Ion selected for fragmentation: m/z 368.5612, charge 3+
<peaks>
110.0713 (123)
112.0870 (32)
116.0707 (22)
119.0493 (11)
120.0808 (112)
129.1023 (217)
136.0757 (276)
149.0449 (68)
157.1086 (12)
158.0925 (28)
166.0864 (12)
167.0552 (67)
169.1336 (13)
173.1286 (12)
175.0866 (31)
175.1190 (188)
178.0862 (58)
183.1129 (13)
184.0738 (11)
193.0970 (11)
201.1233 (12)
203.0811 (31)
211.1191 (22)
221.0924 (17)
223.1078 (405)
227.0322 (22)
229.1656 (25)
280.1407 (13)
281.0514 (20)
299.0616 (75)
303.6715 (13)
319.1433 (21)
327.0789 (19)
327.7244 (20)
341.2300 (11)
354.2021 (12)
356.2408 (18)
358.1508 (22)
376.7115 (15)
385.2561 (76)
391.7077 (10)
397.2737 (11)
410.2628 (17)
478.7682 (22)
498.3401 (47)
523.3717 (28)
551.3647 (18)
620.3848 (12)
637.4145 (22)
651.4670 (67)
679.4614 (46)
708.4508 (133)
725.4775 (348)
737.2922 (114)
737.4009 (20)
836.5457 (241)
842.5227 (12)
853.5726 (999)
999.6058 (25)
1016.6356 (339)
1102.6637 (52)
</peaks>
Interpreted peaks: y1 (175.1190), y3 (385.2561), y4 (498.3401), y5^2 (327.7244), y6 (725.4775), y7 (853.5726), y8 (1016.6356), b5^2 (303.6715), y1-H2O (157.1086), y1-NH3 (158.0925), y5-NH3 (637.4145), y6-NH3 (708.4508), y7-NH3 (836.5457), y8-NH3 (999.6058), a2 (223.1078), internal ARL (341.2300), internal KAR (356.2408), imm(R-NH3) (112.0870), imm(Y) (136.0757)
Possible peptides: {"SYKARLPLR": "near certain, 99%"}
Chemical formula: C50H86N16O12
Monoisotopic mass: 1102.6611 Da
Mass error: +0.6 ppm
Share of listed intensity explained: 68%
Bond coverage: 7 of 8
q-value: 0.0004
Organism: Homo sapiens
Neutral mass: 1102.662 Da
Order not fixed by the main ion series: P7-L8

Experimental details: The origin of the sample is Homo sapiens. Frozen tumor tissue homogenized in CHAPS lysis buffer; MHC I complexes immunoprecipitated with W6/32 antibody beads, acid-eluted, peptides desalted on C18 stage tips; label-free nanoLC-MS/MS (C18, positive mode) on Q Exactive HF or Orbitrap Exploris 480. Conditions of this sample: material: lung tumor tissue; clinical group: non-small cell lung carcinoma; extract: MHC class I immunoprecipitation (W6/32), eluted peptides. No digest: the peptides were measured without adding a protease.